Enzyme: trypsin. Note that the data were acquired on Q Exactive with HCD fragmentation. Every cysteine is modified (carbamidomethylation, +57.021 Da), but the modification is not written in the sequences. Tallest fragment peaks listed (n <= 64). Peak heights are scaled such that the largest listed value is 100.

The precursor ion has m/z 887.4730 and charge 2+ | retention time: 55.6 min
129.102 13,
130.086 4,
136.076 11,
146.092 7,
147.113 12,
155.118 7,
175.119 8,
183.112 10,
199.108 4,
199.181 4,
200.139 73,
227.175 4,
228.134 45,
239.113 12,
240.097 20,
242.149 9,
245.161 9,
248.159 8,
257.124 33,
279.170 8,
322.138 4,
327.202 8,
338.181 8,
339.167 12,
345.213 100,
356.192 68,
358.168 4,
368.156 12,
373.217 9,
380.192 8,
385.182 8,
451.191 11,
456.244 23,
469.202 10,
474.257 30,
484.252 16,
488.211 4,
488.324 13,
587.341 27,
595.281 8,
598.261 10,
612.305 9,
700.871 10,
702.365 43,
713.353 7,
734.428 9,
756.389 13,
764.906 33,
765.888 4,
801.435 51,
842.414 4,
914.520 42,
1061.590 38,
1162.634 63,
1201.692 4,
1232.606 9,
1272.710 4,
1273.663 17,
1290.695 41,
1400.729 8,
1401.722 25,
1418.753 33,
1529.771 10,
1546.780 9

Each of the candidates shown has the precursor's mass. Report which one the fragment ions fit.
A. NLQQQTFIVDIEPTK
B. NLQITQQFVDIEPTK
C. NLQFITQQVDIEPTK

A (NLQQQTFIVDIEPTK).

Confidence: 0.99
Interpreted peaks: 147.113 (y1) | 248.159 (y2) | 345.213 (y3) | 474.257 (y4) | 587.341 (y5) | 702.365 (y6) | 801.435 (y7) | 914.520 (y8) | 1061.590 (y9) | 1162.634 (y10) | 1290.695 (y11) | 1418.753 (y12) | 228.134 (b2) | 356.192 (b3) | 484.252 (b4) | 612.305 (b5) | 713.353 (b6) | 129.102 (y1-H2O) | 130.086 (y1-NH3) | 327.202 (y3-H2O) | 456.244 (y4-H2O) | 1273.663 (y11-NH3) | 1401.722 (y12-NH3) | 700.871 (y12-H2O^2) | 1529.771 (y13-NH3) | 764.906 (y13-H2O^2) | 338.181 (b3-H2O) | 339.167 (b3-NH3) | 595.281 (b5-NH3) | 842.414 (b7-H2O) | 200.139 (a2) | 199.108 (int PT) | 242.149 (int LQ) | 257.124 (int QQ) | 385.182 (int QQQ)